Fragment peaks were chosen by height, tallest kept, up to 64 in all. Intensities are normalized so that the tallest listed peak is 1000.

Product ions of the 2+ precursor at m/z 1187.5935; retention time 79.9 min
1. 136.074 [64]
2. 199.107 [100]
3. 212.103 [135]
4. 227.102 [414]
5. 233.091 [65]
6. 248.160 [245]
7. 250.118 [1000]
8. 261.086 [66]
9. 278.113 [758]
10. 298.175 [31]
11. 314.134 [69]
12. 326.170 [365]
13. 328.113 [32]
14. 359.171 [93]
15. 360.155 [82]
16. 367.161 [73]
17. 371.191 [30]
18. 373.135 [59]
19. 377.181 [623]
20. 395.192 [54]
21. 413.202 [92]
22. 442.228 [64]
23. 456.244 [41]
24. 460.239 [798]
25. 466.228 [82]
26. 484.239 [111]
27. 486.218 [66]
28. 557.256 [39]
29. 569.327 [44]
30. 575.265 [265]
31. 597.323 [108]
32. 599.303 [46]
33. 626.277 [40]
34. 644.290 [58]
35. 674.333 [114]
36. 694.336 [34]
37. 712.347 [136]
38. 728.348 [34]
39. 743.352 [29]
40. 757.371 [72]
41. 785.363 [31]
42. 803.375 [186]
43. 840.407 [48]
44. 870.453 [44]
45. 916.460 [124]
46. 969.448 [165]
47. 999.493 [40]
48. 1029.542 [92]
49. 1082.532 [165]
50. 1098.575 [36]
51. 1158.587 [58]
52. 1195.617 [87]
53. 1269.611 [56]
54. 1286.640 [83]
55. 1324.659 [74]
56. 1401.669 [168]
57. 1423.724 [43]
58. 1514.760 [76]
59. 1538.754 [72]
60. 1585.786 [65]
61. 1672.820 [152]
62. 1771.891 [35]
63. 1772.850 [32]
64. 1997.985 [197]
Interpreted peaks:
248.160  y2
460.239  y4
575.265  y5
674.333  y6
803.375  y7
916.460  y8
1029.542  y9
1158.587  y10
1286.640  y11
1401.669  y12
1514.760  y13
1585.786  y14
1672.820  y15
1771.891  y16
1997.985  y18
999.493  y18^2
278.113  b2
377.181  b3
442.228  y4-H2O
557.256  y5-H2O
785.363  y7-H2O
1269.611  y11-NH3
261.086  b2-NH3
359.171  b3-H2O
360.155  b3-NH3
250.118  a2
199.107  int. PE-CO
227.102  int. PE
314.134  int. PDT
326.170  int. VPE
328.113  int. DPD
371.191  int. QEI
373.135  int. DQE
413.202  int. PEVS
484.239  int. PEVSA
486.218  int. LDQE
597.323  int. PEVSAL
136.074  imm Y
Assignment: NYVPEVSALDQEIIEVDPDTK (high)
Mods: none | Formula: C104H164N24O39 | Theoretical neutral mass: 2373.1588 Da | Share of listed intensity explained: 80% | Protein: Small ribosomal subunit protein eS17 (RPS17, P08708) | Location: 83-103

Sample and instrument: Source organism: Homo sapiens. Tandem mass spectra were obtained by HCD.